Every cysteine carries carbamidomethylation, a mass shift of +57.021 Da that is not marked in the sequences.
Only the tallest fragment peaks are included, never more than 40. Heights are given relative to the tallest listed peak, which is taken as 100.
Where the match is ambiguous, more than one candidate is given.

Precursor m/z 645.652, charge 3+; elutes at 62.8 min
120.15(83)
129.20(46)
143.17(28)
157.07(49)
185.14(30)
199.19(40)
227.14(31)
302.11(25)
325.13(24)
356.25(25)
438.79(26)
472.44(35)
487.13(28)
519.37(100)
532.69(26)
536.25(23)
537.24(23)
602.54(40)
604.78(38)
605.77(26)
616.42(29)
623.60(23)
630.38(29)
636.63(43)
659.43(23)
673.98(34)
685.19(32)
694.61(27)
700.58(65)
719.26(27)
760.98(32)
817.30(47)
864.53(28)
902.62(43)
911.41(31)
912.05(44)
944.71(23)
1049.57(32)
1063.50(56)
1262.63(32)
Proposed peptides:
#1 LGFAFHVNGQDTEPGFAK	0.90
Molecular formula: C89H127N23O26 | Calculated mass: 1933.9323 Da | Bonds covered: 8 of 17 | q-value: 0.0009 | Residues the ladder does not order: G2-F5, V7-N8, D11-T12, P14-K18
Fragment annotation:
519.37	y5+
325.13	y6++
864.53	y8+
1049.57	y10+
1262.63	y12+
700.58	y13++
911.41	y17++
472.44	b9++
129.20	y1-H2O+
630.38	y6-H2O+
143.17	a2+
536.25	b5+ or b10++
120.15	immonium F

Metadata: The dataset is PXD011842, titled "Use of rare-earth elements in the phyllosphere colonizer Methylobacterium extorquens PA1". organism=Methylorubrum extorquens PA1. Digested with trypsin. Setup: Orbitrap Fusion, HCD. Expect fragment mass errors of up to 0.5 m/z.